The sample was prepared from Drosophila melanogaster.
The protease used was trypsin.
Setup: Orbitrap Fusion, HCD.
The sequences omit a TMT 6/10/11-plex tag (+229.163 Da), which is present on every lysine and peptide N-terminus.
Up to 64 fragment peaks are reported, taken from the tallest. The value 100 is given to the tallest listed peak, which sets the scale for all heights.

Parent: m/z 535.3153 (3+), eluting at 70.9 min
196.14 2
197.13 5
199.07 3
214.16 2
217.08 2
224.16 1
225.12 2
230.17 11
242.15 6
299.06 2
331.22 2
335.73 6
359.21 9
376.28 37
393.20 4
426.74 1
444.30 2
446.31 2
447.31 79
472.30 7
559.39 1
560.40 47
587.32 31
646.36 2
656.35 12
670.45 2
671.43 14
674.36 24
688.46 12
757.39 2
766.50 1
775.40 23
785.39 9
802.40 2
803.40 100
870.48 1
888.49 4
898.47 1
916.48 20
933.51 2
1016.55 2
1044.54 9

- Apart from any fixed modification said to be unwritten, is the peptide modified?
  The answer is no.

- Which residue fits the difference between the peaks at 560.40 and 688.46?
  Spacing 128.06 -> glutamine (Q), residue mass 128.06.

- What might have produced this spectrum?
  EIDSELQLAK [99%]

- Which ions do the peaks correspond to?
  y1: 376.28
y2: 447.31
y2^2: 224.16
y3: 560.40
y4: 688.46
b1: 359.21
b2: 472.30
b3: 587.32
b4: 674.36
b5: 803.40
b6: 916.48
b7: 1044.54
y4-H2O: 670.45
y4-NH3: 671.43
b4-H2O: 656.35
b5-H2O: 785.39
b6-H2O: 898.47
a1: 331.22
a2: 444.30
a4: 646.36
a5: 775.40
a6: 888.49
a7: 1016.55
internal SE-H2O: 199.07
internal LQ-CO: 214.16
internal SE: 217.08
internal LQ: 242.15
intact tag: 230.17

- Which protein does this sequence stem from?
  IP16877p (A8WHG7), residues 271 to 280; number of other genes with the same peptide: 2.

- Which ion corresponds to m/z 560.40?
  The identity of the m/z 560.40 peak is y3: the last 3 residues (LAK), charge 1+.